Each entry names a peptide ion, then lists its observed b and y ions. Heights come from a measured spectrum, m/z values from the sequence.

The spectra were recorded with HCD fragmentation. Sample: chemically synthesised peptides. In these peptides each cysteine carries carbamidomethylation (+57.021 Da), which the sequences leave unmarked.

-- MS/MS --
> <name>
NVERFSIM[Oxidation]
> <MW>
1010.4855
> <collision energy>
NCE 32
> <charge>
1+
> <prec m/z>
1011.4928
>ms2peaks
166.053 11.00 <y1>
214.119 29.00 <b2>
343.161 16.00 <b3>
499.262 54.98 <b4>
513.238 8.00 <y4>
646.331 16.00 <b5>
669.339 21.00 <y5>
733.363 24.00 <b6>
846.447 100.00 <b7>

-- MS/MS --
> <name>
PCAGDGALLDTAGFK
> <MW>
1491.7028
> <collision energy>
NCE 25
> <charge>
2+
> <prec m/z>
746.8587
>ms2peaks
147.113 6.06 <y1>
258.091 69.68 <b2>
294.181 6.06 <y2>
329.128 30.30 <b3>
351.203 12.12 <y3>
386.149 9.09 <b4>
422.240 6.06 <y4>
501.176 45.46 <b5>
523.287 27.27 <y5>
629.235 9.09 <b7>
638.314 18.18 <y6>
698.332 30.30 <y14(2+)>
742.319 9.09 <b8>
751.398 21.22 <y7>
855.403 6.06 <b9>
864.483 30.30 <y8>
935.520 12.12 <y9>
970.430 15.15 <b10>
992.541 63.62 <y10>
1107.568 15.15 <y11>
1164.589 54.54 <y12>
1199.536 6.06 <b13>
1235.627 100.00 <y13>
1395.657 18.18 <y14>

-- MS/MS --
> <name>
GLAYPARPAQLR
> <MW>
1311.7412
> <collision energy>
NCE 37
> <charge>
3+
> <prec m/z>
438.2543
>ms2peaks
171.113 42.99 <b2>
175.119 30.00 <y1>
242.150 18.01 <b3>
288.203 2.00 <y2>
292.679 3.00 <y5(2+)>
370.730 3.00 <y6(2+)>
406.248 8.00 <y7(2+)>
454.775 100.00 <y8(2+)>
487.299 4.00 <y4>
536.307 39.99 <y9(2+)>
571.825 93.02 <y10(2+)>
584.352 54.98 <y5>
908.542 2.00 <y8>

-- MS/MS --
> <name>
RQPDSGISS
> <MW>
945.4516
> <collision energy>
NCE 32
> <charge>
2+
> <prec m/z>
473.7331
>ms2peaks
106.050 18.99 <y1>
193.082 58.98 <y2>
285.167 5.00 <b2>
321.154 4.00 <b6(2+)>
421.212 7.00 <b8(2+)>
497.247 16.00 <b4>
584.279 5.00 <b5>
641.300 100.00 <b6>
754.384 73.00 <b7>
841.416 14.00 <b8>

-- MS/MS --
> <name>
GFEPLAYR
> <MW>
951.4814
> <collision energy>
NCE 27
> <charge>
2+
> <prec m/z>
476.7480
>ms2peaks
175.119 4.00 <y1>
205.097 35.01 <b2>
261.655 2.00 <y4(2+)>
310.182 31.01 <y5(2+)>
334.140 4.00 <b3>
338.182 9.00 <y2>
409.219 13.00 <y3>
522.303 10.00 <y4>
619.356 100.00 <y5>
748.399 18.01 <y6>